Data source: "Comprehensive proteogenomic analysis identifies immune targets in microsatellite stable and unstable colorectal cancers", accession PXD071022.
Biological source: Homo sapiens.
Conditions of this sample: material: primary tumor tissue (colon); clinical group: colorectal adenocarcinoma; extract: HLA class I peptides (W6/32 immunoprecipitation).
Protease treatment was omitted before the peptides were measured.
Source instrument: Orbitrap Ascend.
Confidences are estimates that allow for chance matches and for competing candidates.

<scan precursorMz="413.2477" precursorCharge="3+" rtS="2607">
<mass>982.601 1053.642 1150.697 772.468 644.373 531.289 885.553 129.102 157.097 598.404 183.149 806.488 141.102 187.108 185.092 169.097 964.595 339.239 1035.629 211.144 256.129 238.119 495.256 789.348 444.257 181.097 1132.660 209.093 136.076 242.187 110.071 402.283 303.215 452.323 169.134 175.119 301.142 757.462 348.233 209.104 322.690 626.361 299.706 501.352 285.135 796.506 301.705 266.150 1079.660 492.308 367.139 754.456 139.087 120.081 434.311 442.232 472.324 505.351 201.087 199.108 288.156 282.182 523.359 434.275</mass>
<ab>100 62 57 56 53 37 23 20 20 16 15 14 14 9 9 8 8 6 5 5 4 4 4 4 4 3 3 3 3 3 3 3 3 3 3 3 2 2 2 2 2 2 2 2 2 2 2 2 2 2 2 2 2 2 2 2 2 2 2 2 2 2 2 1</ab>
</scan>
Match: SPAPLKLSRTPA
Posterior probability: 0.99
Mods: none
Calculated mass: 1236.7190 Da
Explained intensity: 79%
Bonds covered: 10 of 11
Source protein: Spondin-1 (SPON1, Q9HCB6)
Fragment ions: 157.097 a2 | 169.097 y2-H2O | 181.097 internal TP-H2O | 183.149 internal PL-CO | 185.092 b2 | 187.108 y2 | 199.108 internal TP | 211.144 internal PL | 238.119 b3-H2O | 242.187 internal LK | 256.129 b3 | 266.150 y5++ | 282.182 internal APL | 288.156 y3 | 322.690 y6++ | 339.239 internal PLK | 434.275 y8-H2O++ | 444.257 y4 | 452.323 internal PLKL | 531.289 y5 | 626.361 y6-H2O | 644.373 y6 | 754.456 y7-H2O | 772.468 y7 | 885.553 y8 | 964.595 y9-H2O | 982.601 y9 | 1035.629 y10-H2O | 1053.642 y10 | 1150.697 y11